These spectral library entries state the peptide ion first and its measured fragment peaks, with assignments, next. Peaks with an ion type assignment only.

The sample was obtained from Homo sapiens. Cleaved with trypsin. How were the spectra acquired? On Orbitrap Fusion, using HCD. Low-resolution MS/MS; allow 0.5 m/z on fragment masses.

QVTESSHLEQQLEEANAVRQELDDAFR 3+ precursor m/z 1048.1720
1187.9/1.00 y20++
972.7/0.99 y25+++
1458.5/0.98 y25++
1256.4/0.87 y21++
508.3/0.83 y4+
393.3/0.77 y3+
1343.5/0.76 y23++
1300.0/0.73 y22++
200.2/0.68 a2+
752.7/0.43 y13++
509.3/0.27 y4+ isotope
Confidence in the match: 0.99

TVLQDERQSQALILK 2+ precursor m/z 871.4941
629.0/1.00 b11++
260.2/0.78 y2+
147.1/0.55 y1+
1369.7/0.49 b12+
862.7/0.47 parent-H2O++
1482.8/0.41 b13+
593.4/0.37 y10++ or b10++
129.1/0.35 y1-H2O+
373.3/0.34 y3+
1256.6/0.32 b11+
201.1/0.28 b2+
685.5/0.27 y6+
1370.7/0.24 b12+ isotope
1483.9/0.22 b13+ isotope
242.2/0.22 y2-H2O+
1185.6/0.22 b10+ or y10+
173.2/0.21 a2+
1596.0/0.20 b14+
1257.6/0.19 b11+ isotope
771.5/0.19 y13++
528.9/0.18 y9++
742.1/0.18 b13++
584.4/0.16 y10-H2O++ or b10-H2O++
557.3/0.16 b5+
486.4/0.14 y4+
1057.6/0.14 b9+
314.3/0.13 b3+
387.2/0.12 y7++
798.7/0.12 b14++
Confidence in the match: 0.99

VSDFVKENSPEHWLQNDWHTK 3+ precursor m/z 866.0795
1025.2/1.00 y16++
804.4/0.73 y19+++
860.4/0.63 parent-H2O+++
833.4/0.58 y20+++
129.1/0.54 y1-H2O+
598.3/0.50 y14+++
961.2/0.43 y15++
1206.0/0.43 y19++
571.3/0.42 y4+
1041.5/0.41 y8+
1013.7/0.39 b17++
385.3/0.39 y3+
685.4/0.39 b12++
187.0/0.37 b2+
449.2/0.37 b4+
1074.8/0.33 y17++
302.2/0.32 b3+
1227.6/0.30 y9+
928.4/0.30 y7+
159.1/0.29 imm. W
248.3/0.26 y2+
1225.5/0.26 b20++
Confidence in the match: 0.99